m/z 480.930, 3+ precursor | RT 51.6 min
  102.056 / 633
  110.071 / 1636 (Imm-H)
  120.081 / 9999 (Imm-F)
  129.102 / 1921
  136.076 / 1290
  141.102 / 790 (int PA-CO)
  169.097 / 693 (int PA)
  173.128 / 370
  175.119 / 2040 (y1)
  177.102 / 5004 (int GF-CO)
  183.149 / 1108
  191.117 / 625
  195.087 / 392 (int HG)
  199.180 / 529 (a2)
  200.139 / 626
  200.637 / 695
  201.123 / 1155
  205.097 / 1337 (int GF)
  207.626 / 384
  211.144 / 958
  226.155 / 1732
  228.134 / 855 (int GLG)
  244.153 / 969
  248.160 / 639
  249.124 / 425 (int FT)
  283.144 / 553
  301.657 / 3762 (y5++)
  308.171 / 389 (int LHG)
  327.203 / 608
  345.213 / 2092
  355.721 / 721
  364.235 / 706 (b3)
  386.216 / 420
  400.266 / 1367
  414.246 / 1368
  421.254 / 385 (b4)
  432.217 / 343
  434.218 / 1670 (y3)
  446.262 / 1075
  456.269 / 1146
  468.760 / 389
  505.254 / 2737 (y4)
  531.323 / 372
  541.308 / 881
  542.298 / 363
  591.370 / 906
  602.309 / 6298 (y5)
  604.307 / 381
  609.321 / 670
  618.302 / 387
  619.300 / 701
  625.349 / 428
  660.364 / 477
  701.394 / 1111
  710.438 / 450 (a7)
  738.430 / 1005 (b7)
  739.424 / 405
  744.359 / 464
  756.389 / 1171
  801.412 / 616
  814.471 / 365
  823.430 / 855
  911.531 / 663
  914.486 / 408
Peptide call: ILHGLGFTPAMQR (99%)
Elemental formula: C65H105N19O16S | Explained intensity: 54% | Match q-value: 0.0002 | From protein: ATP-binding cassette sub-family F member 2 (ABCF2, Q9UG63) | Location: 211-223 | Order taken from the database: I1-H3, L5-F7, M11-Q12

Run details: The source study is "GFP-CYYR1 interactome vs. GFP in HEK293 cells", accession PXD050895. The biological material was derived from Homo sapiens. Sample details: strain: HEK293; material: cell lysate; extract: GFP-Trap affinity pull-down. Protein digestion was performed with trypsin. How were the spectra acquired? On Q Exactive HF-X, using HCD.